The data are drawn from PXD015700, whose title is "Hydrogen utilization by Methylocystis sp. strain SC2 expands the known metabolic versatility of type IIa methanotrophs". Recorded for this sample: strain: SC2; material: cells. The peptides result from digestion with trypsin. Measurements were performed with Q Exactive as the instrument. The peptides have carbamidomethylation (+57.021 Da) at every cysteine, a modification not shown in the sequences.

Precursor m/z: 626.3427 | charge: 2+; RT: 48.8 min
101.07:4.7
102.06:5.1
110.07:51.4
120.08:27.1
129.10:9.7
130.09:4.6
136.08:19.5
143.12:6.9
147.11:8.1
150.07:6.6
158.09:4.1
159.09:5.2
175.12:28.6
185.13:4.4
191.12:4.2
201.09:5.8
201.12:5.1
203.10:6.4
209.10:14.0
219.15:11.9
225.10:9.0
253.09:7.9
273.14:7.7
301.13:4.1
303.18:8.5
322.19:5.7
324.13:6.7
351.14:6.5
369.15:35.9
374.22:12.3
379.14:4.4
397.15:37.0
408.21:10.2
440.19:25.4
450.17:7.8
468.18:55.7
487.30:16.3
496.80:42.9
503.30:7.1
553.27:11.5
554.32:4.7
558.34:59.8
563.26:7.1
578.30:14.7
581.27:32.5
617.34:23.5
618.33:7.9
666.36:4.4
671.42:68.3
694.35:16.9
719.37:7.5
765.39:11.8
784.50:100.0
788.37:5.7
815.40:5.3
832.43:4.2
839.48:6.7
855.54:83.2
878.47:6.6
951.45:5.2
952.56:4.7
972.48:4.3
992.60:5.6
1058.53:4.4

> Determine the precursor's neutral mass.
Multiplying (m/z − 1.00728) by 2 gives a neutral mass of 1250.671 Da.

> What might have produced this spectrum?
GSDHALIALAQR - near certain, 99%

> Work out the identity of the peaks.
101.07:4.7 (imm(Q))
102.06:5.1 (n/a)
110.07:51.4 (imm(H))
120.08:27.1 (n/a)
129.10:9.7 (n/a)
130.09:4.6 (n/a)
136.08:19.5 (n/a)
143.12:6.9 (n/a)
147.11:8.1 (n/a)
150.07:6.6 (n/a)
158.09:4.1 (y1-NH3)
159.09:5.2 (n/a)
175.12:28.6 (y1)
185.13:4.4 (int(AL))
191.12:4.2 (n/a)
201.09:5.8 (n/a)
201.12:5.1 (n/a)
203.10:6.4 (n/a)
209.10:14.0 (int(HA))
219.15:11.9 (n/a)
225.10:9.0 (int(DH-CO))
253.09:7.9 (int(DH))
273.14:7.7 (n/a)
301.13:4.1 (n/a)
303.18:8.5 (y2)
322.19:5.7 (int(HAL))
324.13:6.7 (int(DHA))
351.14:6.5 (n/a)
369.15:35.9 (a4)
374.22:12.3 (y3)
379.14:4.4 (b4-H2O)
397.15:37.0 (b4)
408.21:10.2 (n/a)
440.19:25.4 (a5)
450.17:7.8 (b5-H2O)
468.18:55.7 (b5)
487.30:16.3 (y4)
496.80:42.9 (y9 2+)
503.30:7.1 (n/a)
553.27:11.5 (a6)
554.32:4.7 (y10 2+)
558.34:59.8 (y5)
563.26:7.1 (b6-H2O)
578.30:14.7 (n/a)
581.27:32.5 (b6)
617.34:23.5 (precursor-H2O 2+)
618.33:7.9 (n/a)
666.36:4.4 (a7)
671.42:68.3 (y6)
694.35:16.9 (b7)
719.37:7.5 (n/a)
765.39:11.8 (b8)
784.50:100.0 (y7)
788.37:5.7 (n/a)
815.40:5.3 (n/a)
832.43:4.2 (n/a)
839.48:6.7 (n/a)
855.54:83.2 (y8)
878.47:6.6 (b9)
951.45:5.2 (n/a)
952.56:4.7 (n/a)
972.48:4.3 (n/a)
992.60:5.6 (y9)
1058.53:4.4 (n/a)

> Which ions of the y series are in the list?
y1, y2, y3, y4, y5, y6, y7, y8, y9 and y10.